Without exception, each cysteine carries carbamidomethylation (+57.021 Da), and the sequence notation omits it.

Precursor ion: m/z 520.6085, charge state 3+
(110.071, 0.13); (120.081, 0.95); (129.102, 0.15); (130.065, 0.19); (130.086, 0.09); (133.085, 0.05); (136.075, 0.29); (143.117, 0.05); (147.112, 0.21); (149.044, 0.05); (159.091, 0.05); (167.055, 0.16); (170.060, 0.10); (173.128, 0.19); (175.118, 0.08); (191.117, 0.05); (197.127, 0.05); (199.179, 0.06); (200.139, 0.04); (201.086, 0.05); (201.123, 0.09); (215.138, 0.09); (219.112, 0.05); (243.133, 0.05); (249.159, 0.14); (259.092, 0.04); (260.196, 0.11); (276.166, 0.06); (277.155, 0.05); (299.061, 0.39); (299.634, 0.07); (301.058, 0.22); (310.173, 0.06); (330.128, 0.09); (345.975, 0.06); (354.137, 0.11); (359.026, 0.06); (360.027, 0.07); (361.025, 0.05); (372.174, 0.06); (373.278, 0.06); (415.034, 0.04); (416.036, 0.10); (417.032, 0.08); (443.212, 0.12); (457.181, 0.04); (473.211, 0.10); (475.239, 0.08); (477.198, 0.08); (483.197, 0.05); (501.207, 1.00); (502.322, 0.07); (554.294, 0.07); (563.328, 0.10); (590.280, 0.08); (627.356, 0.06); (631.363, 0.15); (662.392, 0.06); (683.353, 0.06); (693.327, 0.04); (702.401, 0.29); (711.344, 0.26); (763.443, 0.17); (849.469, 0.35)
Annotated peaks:
147.11 → y(1)
260.20 → y(2)
373.28 → y(3)
502.32 → y(4)
631.36 → y(5)
702.40 → y(6)
849.47 → y(7)
354.14 → b(3)
501.21 → b(4)
299.63 → b(5)^2+
711.34 → b(6)
129.10 → y(1)-H2O
130.09 → y(1)-NH3
483.20 → b(4)-H2O
693.33 → b(6)-H2O
473.21 → a(4)
683.35 → a(6)
191.12 → internal FA-CO
201.09 → internal AE
215.14 → internal EL-CO
219.11 → internal FA
243.13 → internal EL
259.09 → internal EE
330.13 → internal AEE
372.17 → internal EEL
443.21 → internal AEEL
477.20 → internal FAEE
110.07 → imm. H
120.08 → imm. F
Peptide candidates:
* HTDFPLFAEELIK (99%)
PTMs: none
Molecular formula: C74H110N16O21
Theoretical neutral mass: 1558.8031 Da
Intensity explained: 59%
Backbone bonds with an ion: 10 of 12
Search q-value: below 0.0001
Precursor neutral mass: 1558.804 Da
Stretches of unproven order: H1-D3

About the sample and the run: The biological source of the sample is Nasonia vitripennis. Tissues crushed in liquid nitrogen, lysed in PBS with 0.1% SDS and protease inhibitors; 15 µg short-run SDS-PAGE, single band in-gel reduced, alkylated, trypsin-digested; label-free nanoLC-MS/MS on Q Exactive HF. Proteins were subjected to digestion with trypsin. The instrument used was Q Exactive HF.